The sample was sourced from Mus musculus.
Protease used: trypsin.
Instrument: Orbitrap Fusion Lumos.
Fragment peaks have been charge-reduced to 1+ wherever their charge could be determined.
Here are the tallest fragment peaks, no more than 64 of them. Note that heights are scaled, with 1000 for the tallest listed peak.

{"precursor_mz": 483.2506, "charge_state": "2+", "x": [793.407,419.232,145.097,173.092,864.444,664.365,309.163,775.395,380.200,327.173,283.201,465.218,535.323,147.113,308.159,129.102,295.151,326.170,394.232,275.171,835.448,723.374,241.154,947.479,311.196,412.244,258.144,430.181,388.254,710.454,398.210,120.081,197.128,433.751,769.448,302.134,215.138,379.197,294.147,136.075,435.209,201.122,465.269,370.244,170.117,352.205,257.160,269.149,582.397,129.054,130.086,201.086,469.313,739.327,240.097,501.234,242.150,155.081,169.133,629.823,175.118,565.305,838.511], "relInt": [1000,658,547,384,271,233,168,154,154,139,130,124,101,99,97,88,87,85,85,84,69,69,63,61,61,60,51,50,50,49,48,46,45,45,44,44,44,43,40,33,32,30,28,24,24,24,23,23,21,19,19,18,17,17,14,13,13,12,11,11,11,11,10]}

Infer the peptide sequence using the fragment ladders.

Since the precursor at m/z 483.2506 has charge 2+, its neutral mass is 964.487 Da.

y series (read from the C-terminus; start 19.018, water plus a proton):
y1 147.113: +128.095 = K
y2 275.171: +128.058 = Q
y3 388.254: +113.083 = L/I
y4 535.323: +147.069 = F
y5 664.365: +129.042 = E
y6 793.407: +129.042 = E
y7 864.444: +71.037 = A
MH+ - last y ion: 101.05 = T

Starting from a proton (1.007), the b series reads from the N-terminus:
b2 173.092: +172.085 = a gap, perhaps A + T
b3 302.134: +129.042 = E

Record: peptide TAEEFLQK, matched; mass 964.487 Da, calculated. These steps cannot tell L from I.

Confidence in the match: secure, 99%
Fragment assignments: 120.081 imm F | 129.102 y1-H2O | 130.086 y1-NH3 | 145.097 a2 | 147.113 y1 | 155.081 b2-H2O | 173.092 b2 | 201.086 internal AE | 242.150 internal LQ | 257.160 y2-H2O | 258.144 y2-NH3 | 275.171 y2 | 302.134 b3 | 370.244 y3-H2O | 388.254 y3 | 535.323 y4 | 664.365 y5 | 775.395 y6-H2O | 793.407 y6 | 864.444 y7